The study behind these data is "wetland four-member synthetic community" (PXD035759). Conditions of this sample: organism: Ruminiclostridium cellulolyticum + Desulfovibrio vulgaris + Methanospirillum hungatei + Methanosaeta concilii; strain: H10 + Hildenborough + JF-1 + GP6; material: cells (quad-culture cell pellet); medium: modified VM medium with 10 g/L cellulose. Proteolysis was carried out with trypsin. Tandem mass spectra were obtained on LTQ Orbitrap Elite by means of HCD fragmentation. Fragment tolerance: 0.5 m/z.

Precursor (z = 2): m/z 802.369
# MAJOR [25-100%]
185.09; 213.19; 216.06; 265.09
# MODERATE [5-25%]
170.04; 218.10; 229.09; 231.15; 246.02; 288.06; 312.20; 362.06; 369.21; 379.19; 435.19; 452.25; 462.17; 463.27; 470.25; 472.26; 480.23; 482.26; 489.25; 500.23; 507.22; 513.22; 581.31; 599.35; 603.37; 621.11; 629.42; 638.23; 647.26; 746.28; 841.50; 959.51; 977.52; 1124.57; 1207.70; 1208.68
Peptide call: VLVGTEFSSGFTNMD
Match probability: 99%
Other candidates: -
Mods: none
Chemical formula: C70H106N16O25S
Monoisotopic mass: 1602.7236 Da
Intensity explained: 60%
Cleavages seen: 10 of 14
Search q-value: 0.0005
Taxon: Ruminiclostridium cellulolyticum
Peptide ends: one end was not made by the enzyme
Residues the ladder does not order: V1-L2, S8-G10, M14-D15
Fragment assignments: 213.19 -> b_2+, 185.09 -> a_2+, 265.09 -> y_2+, 480.23 -> y_4+, 959.51 -> b_10-H2O+, 379.19 -> y_3+, 599.35 -> b_6+, 1207.70 -> b_12-H2O+, 312.20 -> b_3+, 746.28 -> b_7+, 977.52 -> b_10+, 581.31 -> b_6-H2O+, 452.25 -> b_5-H2O+, 1208.68 -> b_12-H2O+ isotope, 369.21 -> b_4+, 1124.57 -> b_11+, 470.25 -> b_5+, 362.06 -> y_3-NH3+, 462.17 -> y_4-H2O+